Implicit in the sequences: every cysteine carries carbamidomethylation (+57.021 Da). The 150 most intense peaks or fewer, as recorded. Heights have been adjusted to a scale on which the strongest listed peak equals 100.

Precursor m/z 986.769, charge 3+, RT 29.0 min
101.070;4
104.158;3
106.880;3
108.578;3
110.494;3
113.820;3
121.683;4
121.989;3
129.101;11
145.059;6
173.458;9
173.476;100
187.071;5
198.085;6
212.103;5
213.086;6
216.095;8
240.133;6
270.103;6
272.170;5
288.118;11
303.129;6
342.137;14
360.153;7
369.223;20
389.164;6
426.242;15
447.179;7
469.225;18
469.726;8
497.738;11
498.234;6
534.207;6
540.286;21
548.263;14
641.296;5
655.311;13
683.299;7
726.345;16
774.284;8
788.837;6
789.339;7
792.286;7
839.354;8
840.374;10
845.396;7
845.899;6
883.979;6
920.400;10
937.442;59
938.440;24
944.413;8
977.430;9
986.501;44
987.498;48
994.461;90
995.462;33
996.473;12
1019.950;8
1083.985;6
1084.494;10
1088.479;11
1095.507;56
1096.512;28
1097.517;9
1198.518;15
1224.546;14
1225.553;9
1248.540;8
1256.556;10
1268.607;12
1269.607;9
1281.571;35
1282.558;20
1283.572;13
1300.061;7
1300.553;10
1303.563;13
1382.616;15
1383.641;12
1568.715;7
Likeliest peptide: SGSQSSEEKPASGASGETGETGPNADNGPPR (prob. 0.99)
Elemental formula: C116H184N38O53 | Calculated mass: 2957.2871 Da | Intensity explained: 66% | Bond coverage: 20 of 30 | Species: Labeo rohita
What each peak is: Imm-Q 101.070 | b2 145.059 | int. GE 187.071 | int. SQ-18 198.085 | int. PN 212.103 | int. SQ 216.095 | y2 272.170 | int. GET 288.118 | int. SQS 303.129 | b4-18 342.137 | b4 360.153 | y3 369.223 | int. TGET 389.164 | y4 426.242 | b5 447.179 | y9(2+) 469.225 | y9(2+) isotope 469.726 | y10(2+) 497.738 | b6 534.207 | y5 540.286 | y11(2+) 548.263 | y13(2+) 641.296 | y6 655.311 | y14-17(2+) 683.299 | y7 726.345 | b8-18 774.284 | b17(2+) 788.837 | b17(2+) isotope 789.339 | b8 792.286 | b18(2+) 839.354 | b9 920.400 | y9 937.442 | y9 isotope 938.440 | y10-17 977.430 | y10 994.461 | y10 isotope 995.462 | y10 2nd isotope 996.473 | y22(2+) 1019.950 | y23(2+) 1083.985 | y23(2+) isotope 1084.494 | b11 1088.479 | y11 1095.507 | y11 isotope 1096.512 | y11 2nd isotope 1097.517 | y12 1224.546 | y12 isotope 1225.553 | y26(2+) 1256.556 | y13 1281.571 | y27(2+) 1300.061 | y27(2+) isotope 1300.553 | b14 1303.563 | y14 1382.616

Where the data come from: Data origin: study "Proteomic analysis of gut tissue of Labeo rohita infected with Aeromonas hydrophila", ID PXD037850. The biological source of the sample is Labeo rohita. Experimental condition: material: intestine tissue; treatment: vehicle (PBS injection); time: 48 hours post infection. The protease here was trypsin. Acquired on Orbitrap Fusion with HCD.